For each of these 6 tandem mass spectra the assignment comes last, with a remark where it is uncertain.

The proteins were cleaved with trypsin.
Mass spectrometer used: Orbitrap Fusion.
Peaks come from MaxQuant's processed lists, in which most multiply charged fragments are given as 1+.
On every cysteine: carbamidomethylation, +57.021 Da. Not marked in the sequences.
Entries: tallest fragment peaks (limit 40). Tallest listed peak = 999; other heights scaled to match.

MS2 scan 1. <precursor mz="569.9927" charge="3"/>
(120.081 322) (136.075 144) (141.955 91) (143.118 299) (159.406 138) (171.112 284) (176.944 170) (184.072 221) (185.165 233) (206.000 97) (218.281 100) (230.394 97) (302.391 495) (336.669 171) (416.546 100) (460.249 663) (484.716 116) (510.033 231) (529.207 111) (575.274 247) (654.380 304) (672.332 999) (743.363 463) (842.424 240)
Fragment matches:
a2 143.118
b2 171.112
y6++ 336.669
y4 460.249
y5 575.274
b7 654.380
y6 672.332
y7 743.363
y8 842.424
Best match: VAAELGLVLVAPDTSPR
Match probability: 90%
Modifications: none; Monoisotopic mass: 1706.9567 Da; Precursor mass error: -0.2 ppm; Precursor neutral mass: 1706.956 Da

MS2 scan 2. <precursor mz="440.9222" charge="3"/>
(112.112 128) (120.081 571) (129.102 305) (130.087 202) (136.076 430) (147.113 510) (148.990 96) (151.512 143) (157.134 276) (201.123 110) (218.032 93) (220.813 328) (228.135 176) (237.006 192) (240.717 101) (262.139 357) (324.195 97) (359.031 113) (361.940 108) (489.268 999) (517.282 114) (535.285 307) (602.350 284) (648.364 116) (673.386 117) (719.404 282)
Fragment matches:
y1-H2O 129.102
y1-NH3 130.087
Imm-Y 136.076
y1 147.113
LGG internal 228.135
y2 262.139
y5 489.268
b5-H2O 517.282
b5 535.285
y6 602.350
b6 648.364
y7 673.386
b7 719.404
Best match: KSVYGLALGGLDK
Match probability: 99%
Modifications: none; Monoisotopic mass: 1319.7449 Da; Precursor mass error: -0.1 ppm; Precursor neutral mass: 1319.745 Da

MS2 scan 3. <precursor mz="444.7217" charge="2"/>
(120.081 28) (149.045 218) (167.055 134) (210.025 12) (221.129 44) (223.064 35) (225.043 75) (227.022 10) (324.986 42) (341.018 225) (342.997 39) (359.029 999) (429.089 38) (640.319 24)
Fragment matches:
Imm-F 120.081
a2 221.129
y5 640.319
Best match: TFFNGFR
Match probability: 60%
Precursor neutral mass: 887.429 Da

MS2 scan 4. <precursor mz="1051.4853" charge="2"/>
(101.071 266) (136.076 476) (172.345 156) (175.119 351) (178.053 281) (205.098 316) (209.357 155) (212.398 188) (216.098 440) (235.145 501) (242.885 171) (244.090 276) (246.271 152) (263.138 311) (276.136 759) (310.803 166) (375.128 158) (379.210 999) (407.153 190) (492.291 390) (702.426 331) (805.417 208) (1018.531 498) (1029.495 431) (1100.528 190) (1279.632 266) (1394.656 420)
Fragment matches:
Imm-Q 101.071
Imm-Y 136.076
y1 175.119
GF internal 205.098
QD-CO internal 216.098
a2 235.145
QD internal 244.090
b2 263.138
y3 379.210
YQD internal 407.153
y4 492.291
y6 702.426
y9 1018.531
y11 1279.632
y12 1394.656
Best match: VYQDMADNFSDNPLIGFR
Match probability: 90%
Modifications: none; Monoisotopic mass: 2100.9575 Da; Precursor mass error: -0.7 ppm; Precursor neutral mass: 2100.956 Da

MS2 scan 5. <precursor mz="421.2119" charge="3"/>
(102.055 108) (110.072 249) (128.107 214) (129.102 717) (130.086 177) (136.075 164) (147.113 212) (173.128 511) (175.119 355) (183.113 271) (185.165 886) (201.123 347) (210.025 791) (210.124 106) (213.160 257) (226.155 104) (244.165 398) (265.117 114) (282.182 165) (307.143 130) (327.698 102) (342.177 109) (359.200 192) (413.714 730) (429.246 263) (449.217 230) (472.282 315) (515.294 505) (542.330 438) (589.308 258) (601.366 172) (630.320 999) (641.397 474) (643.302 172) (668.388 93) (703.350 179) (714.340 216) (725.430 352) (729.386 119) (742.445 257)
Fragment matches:
a1 102.055
y1-H2O 129.102
y1-NH3 130.086
y1 147.113
y2 307.143
y4 449.217
b5 643.302
b6 714.340
Best match: ERLDEAVAACK
Match probability: 90%
Modifications: only the fixed ones; Monoisotopic mass: 1260.6132 Da; Precursor mass error: +0.5 ppm; Precursor neutral mass: 1260.614 Da

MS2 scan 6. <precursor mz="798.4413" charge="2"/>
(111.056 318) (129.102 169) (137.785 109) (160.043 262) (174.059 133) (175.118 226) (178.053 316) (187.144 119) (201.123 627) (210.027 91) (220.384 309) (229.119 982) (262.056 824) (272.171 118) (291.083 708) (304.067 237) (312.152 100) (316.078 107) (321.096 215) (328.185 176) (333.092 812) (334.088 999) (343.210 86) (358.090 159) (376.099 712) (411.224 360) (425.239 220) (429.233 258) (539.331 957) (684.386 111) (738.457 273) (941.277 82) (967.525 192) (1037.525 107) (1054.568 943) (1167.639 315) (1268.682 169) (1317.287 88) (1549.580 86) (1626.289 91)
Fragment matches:
y1 175.118
a2 201.123
b2 229.119
y2 272.171
b3 328.185
y3 343.210
b4-H2O 411.224
b4 429.233
y5 539.331
y13++ 684.386
y7 738.457
y9 967.525
y10-NH3 1037.525
y10 1054.568
y11 1167.639
y12 1268.682
Best match: VEVTISNDAKPVAPR
Match probability: 99%
Modifications: none; Monoisotopic mass: 1594.8679 Da; Precursor mass error: +0.1 ppm; Precursor neutral mass: 1594.868 Da